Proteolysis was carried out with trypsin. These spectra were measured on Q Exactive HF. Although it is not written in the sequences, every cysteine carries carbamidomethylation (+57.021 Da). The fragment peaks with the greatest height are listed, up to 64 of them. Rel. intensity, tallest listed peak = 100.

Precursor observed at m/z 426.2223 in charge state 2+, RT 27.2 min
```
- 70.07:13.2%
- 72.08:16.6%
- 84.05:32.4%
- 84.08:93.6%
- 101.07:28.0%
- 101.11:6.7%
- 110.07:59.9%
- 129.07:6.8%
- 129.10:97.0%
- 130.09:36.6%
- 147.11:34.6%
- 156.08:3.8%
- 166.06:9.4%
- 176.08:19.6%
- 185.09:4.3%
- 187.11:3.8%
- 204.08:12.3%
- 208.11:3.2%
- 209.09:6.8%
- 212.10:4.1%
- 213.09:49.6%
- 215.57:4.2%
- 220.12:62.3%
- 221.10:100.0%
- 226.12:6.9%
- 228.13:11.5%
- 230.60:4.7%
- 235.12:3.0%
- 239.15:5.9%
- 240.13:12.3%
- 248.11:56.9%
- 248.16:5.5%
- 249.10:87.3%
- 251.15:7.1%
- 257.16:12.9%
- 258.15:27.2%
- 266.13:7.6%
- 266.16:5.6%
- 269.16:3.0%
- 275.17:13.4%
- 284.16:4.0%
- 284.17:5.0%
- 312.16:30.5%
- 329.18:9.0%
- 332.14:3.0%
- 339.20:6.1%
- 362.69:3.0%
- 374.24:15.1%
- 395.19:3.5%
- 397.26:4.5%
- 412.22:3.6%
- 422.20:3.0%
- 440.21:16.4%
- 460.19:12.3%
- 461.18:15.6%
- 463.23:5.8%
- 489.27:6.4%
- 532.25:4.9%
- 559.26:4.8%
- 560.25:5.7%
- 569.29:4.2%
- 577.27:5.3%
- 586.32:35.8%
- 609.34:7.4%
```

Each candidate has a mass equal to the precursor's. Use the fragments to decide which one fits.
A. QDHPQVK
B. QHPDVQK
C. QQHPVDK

Result: B, QHPDVQK. Ion types: b and y; matched: 2 for A, 7 for B and 1 for C.

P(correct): 99%
Identified fragments: {"y1": 147.11, "y2": 275.17, "y3": 374.24, "y4": 489.27, "y5": 586.32, "b2": 266.13, "b5": 577.27, "y1-H2O": 129.10, "y1-NH3": 130.09, "y2-H2O": 257.16, "y2-NH3": 258.15, "y5-NH3": 569.29, "b2-H2O": 248.11, "b2-NH3": 249.10, "b4-H2O": 460.19, "b4-NH3": 461.18, "b4-H2O 2+": 230.60, "b5-H2O": 559.26, "b5-NH3": 560.25, "a1": 101.07, "PD-CO internal": 185.09, "PD internal": 213.09, "VQ internal": 228.13, "HP internal": 235.12, "PDV internal": 312.16, "PDVQ internal": 440.21, "immonium P": 70.07, "immonium V": 72.08, "immonium Q-NH3": 84.05, "immonium K-NH3": 84.08, "immonium K": 101.11, "immonium H": 110.07}